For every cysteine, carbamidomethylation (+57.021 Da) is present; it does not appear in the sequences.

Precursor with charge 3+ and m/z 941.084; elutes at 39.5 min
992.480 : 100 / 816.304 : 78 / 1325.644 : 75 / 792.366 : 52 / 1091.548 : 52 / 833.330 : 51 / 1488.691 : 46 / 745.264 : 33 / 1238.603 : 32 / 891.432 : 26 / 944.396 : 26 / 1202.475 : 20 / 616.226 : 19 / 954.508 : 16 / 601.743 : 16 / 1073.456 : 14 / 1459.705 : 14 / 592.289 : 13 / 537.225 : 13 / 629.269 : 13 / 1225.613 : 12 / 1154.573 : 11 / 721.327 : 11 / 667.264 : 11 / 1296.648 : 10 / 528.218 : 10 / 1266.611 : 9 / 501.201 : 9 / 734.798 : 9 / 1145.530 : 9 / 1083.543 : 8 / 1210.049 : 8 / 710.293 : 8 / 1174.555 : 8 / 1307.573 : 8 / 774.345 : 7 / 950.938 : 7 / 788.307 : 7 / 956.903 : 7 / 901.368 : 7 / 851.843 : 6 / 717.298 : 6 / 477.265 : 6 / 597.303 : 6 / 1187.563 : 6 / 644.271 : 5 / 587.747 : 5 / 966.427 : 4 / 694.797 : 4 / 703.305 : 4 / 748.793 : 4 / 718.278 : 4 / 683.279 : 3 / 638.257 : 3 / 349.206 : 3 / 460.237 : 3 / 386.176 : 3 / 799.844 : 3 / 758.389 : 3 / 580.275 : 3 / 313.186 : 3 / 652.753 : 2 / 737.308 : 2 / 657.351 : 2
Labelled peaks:
y3 349.206
y4 477.265
y5 592.289
y6 721.327
y7 792.366
y8 891.432
y9 992.480
y10 1091.548
y11 1238.603
y12 1325.644
y13 1488.691
b3 386.176
b4 501.201
b5 616.226
b6 745.264
b7 816.304
b8 944.396
b9 2+ 537.225
b10 1202.475
b10 2+ 601.743
b11 2+ 667.264
b12 2+ 748.793
y4-NH3 460.237
b9-H2O 2+ 528.218
b16-H2O 2+ 956.903
a7 788.307
Candidate sequences:
  RNDDDEAKEEMYSFVTVAEDQTTK, almost certain, 99%
Modifications: none
Molecular formula: C117H181N31O48S
Calculated monoisotopic mass: 2820.2396 Da
Intensity explained: 69%
Cleavages seen: 19 of 23
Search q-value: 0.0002
Source protein: 60S ribosomal protein L31 (PPAR00522_LOCUS1009, A0A7S0Y7K8)
Precursor neutral mass: 2820.230 Da
Residues whose order the peaks leave open: R1-D3, T22-K24

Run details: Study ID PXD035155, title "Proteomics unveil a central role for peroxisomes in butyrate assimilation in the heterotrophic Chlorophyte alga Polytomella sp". The specimen is from Polytomella sp. SAG 198.80. Sample details: strain: SAG 198.80; material: cells; medium: HAP medium with acetate (1 gC/L); time: exponential growth phase. The sample was digested using trypsin. Measurements were performed with Q Exactive HF as the instrument.